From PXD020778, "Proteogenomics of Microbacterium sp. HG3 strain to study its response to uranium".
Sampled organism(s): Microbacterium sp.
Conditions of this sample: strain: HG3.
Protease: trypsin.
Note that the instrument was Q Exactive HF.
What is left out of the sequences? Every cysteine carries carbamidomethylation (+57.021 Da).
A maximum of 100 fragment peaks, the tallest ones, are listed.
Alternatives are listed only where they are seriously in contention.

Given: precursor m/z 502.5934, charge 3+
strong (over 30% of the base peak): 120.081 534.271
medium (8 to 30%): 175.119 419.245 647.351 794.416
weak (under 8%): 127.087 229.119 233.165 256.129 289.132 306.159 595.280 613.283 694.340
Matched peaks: {"y1": 175.119, "y2": 306.159, "y3": 419.245, "y4": 534.271, "y5": 647.351, "y6": 794.416, "b3": 256.129, "b6": 613.283, "y2-NH3": 289.132, "b7-H2O": 694.340, "a2": 127.087, "internal-ID": 229.119, "F immonium": 120.081}
Top hit: GPTLEDVFIDLMR
ID confidence: firm, 99%
Modifications: none
Molecular formula: C67H108N16O21S
Calculated mass: 1504.7596 Da
Precursor error: -0.8 ppm
Intensity explained: 96%
Observed mass: 1504.758 Da